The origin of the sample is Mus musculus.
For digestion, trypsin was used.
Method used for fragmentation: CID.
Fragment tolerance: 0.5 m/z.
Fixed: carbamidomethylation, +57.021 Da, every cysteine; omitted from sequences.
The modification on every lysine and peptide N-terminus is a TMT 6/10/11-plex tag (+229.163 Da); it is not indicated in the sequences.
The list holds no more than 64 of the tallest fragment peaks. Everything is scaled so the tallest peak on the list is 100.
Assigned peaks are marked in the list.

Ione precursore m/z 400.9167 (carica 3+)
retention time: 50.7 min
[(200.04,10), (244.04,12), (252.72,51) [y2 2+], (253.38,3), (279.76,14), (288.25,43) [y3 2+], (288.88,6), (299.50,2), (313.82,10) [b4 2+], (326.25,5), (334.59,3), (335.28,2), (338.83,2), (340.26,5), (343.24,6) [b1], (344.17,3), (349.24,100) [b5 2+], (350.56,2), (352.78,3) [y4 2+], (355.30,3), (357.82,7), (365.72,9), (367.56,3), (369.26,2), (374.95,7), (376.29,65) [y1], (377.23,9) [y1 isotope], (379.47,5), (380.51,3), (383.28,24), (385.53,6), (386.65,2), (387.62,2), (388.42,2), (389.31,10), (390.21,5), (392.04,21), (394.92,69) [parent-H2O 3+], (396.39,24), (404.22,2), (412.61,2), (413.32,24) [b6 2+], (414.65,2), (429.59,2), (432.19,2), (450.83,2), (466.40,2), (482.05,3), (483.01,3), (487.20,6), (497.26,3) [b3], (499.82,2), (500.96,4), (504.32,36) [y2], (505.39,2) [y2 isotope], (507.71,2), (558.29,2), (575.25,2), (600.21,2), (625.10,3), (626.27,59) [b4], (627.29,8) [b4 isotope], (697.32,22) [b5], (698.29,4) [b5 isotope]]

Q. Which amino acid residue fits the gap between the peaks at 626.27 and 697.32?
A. The spacing comes out at 71.05. That corresponds to alanine (A), residue mass 71.04.

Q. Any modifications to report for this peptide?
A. Negative.

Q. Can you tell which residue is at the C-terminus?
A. K = lysine.

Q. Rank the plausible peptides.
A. LPGEAQK
Estimated probability: 95%